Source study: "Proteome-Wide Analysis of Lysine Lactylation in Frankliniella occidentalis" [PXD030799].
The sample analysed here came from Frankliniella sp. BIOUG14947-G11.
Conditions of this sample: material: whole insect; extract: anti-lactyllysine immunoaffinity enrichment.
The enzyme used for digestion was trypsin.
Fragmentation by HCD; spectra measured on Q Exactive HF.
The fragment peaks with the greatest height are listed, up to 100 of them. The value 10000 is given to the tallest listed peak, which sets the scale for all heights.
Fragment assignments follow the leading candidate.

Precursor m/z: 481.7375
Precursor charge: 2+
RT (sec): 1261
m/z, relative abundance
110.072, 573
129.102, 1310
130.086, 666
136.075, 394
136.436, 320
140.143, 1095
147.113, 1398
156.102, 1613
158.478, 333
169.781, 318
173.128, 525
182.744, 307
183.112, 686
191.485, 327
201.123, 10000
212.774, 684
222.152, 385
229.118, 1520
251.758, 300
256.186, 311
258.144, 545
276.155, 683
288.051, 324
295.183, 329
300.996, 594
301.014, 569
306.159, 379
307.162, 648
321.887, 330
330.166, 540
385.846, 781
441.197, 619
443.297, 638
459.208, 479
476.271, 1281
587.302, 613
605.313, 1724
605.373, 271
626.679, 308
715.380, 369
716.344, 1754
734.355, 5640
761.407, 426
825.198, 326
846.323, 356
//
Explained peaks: y1 147.11, y2 276.16, y3 476.27, y4 605.31, y5 734.36, b2 229.12, y1-H2O 129.10, y1-NH3 130.09, y2-H2O 258.14, y4-H2O 587.30, y5-H2O 716.34, a2 201.12, a3 330.17, int(EEK(+72.02)-H2O) 441.20, int(EEK(+72.02)) 459.21
Putative peptide: DLEEK(+72.02)EK
Certainty: probable, 90%
PTMs: lactylation on K5
Theoretical neutral mass: 961.4604 Da
Error: +0.0 ppm
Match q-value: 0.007